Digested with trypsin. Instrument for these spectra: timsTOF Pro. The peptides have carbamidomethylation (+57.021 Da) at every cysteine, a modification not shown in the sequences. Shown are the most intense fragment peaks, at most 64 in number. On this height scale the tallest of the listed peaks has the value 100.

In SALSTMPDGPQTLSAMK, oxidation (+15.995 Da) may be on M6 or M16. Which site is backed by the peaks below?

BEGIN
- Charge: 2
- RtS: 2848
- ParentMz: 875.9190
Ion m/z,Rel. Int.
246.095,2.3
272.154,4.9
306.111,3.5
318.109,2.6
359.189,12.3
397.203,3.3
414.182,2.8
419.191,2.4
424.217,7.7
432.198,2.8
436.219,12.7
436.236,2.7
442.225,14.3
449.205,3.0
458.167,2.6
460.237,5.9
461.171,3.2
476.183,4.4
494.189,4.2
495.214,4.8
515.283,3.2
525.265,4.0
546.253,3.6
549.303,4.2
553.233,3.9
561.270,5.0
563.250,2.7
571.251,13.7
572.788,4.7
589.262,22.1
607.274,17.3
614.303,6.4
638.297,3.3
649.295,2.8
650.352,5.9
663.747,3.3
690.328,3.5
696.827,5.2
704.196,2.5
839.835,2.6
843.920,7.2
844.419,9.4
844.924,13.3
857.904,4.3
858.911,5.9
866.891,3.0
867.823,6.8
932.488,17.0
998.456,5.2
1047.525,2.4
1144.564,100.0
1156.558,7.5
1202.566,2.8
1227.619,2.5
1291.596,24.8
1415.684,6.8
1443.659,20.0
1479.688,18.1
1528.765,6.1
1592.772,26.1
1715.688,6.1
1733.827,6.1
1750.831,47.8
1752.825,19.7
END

Modification site M6, peptide SALSTM[+15.9949]PDGPQTLSAMK. Ion evidence (b(6) at 607.274, y(9) at 932.488 and y(11) at 1144.564) fits M6, not M16.

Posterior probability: 0.99
Fragment matches: 359.19 (b(4)), 419.19 (y(4)-17), 436.22 (y(4)), 442.23 (b(5)-18), 449.21 (LSTM[+15.9949] internal), 460.24 (b(5)), 461.17 (TM[+15.9949]PD internal), 549.30 (y(5)), 572.79 (y(11)(2+)), 589.26 (b(6)-18), 607.27 (b(6)), 650.35 (y(6)), 696.83 (y(13)(2+)), 843.92 (parent-64(2+)), 844.42 (parent-64(2+) 13C), 844.92 (parent-64(2+) 13C2), 932.49 (y(9)), 1047.53 (y(10)), 1144.56 (y(11)), 1291.60 (y(12)), 1415.68 (y(14)-64), 1479.69 (y(14)), 1528.77 (y(15)-64), 1592.77 (y(15)), 1750.83 (parent)